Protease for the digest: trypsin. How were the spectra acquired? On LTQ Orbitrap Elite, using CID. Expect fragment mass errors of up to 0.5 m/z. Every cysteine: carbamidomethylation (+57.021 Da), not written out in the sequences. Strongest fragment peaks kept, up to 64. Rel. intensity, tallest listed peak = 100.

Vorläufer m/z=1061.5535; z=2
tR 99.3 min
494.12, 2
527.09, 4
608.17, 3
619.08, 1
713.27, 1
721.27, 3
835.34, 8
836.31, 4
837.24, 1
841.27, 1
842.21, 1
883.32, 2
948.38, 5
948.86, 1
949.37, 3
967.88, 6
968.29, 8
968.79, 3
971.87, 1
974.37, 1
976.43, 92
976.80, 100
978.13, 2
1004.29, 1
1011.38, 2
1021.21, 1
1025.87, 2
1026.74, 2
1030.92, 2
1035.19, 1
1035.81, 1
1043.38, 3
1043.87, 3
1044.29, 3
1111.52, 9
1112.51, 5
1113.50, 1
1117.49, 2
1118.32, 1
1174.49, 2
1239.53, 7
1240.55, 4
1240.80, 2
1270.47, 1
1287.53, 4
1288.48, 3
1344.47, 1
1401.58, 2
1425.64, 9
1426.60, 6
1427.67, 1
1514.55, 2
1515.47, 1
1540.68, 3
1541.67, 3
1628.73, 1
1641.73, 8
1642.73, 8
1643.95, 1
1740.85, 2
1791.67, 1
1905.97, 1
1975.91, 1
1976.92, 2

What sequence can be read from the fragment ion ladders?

The 2+ precursor at m/z 1061.5535 corresponds to a neutral mass of 2121.092 Da.

Stepping through the y ions from the C-terminus, beginning from water plus a proton (19.018):
y? 608.17: +589.15 = an unassigned stretch
y? 721.27: +113.10 = L/I
y? 835.34: +114.07 = N
y? 948.38: +113.04 = L/I
y? 1111.52: +163.14 = Y
y? 1239.53: +128.01 = K/Q
y? 1425.64: +186.11 = W
y? 1540.68: +115.04 = D
y? 1641.73: +101.05 = T
y? 1740.85: +99.12 = V
The whole peptide (MH+) lies 381.25 above the last y ion, matching an unassigned stretch

Reading from the N-terminal end, the b series starts at a proton (1.007):
b? 1011.38: +1010.37 = an unassigned stretch
b? 1174.49: +163.11 = Y
b? 1287.53: +113.04 = L/I
b? 1401.58: +114.05 = N
b? 1514.55: +112.97 = L/I
b? 1628.73: +114.18 = N
b? 1975.91: +347.18 = an unassigned stretch
From the last b ion to the whole peptide (MH+ - H2O): 128.18 = K/Q

These singly charged ions give only part of the sequence: <381.25>VTDW(K/Q)YLNLN<347.18>(K/Q). L stands for leucine or isoleucine, which have the same mass.

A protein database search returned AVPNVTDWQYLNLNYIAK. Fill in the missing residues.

381.25 = AVPN (calculated 381.201)
347.18 = YIA (calculated 347.185)
Peptide mass: 2121.089 Da (calculated).

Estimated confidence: 0.99
Matched peaks:
m/z 608.17: y5+
m/z 721.27: y6+
m/z 835.34: y7+
m/z 948.38: y8+
m/z 1111.52: y9+
m/z 1239.53: y10+
m/z 1425.64: y11+
m/z 1540.68: y12+
m/z 1641.73: y13+
m/z 1740.85: y14+
m/z 976.80: y16++
m/z 1011.38: b9+
m/z 1174.49: b10+
m/z 1287.53: b11+
m/z 1401.58: b12+
m/z 1514.55: b13+
m/z 1628.73: b14+
m/z 1975.91: b17+
m/z 836.31: y7+ 13C
m/z 1112.51: y9+ 13C
m/z 1240.55: y10+ 13C
m/z 1288.48: b11+ 13C
m/z 1426.60: y11+ 13C
m/z 1515.47: b13+ 13C
m/z 1541.67: y12+ 13C
m/z 1642.73: y13+ 13C
m/z 1976.92: b17+ 13C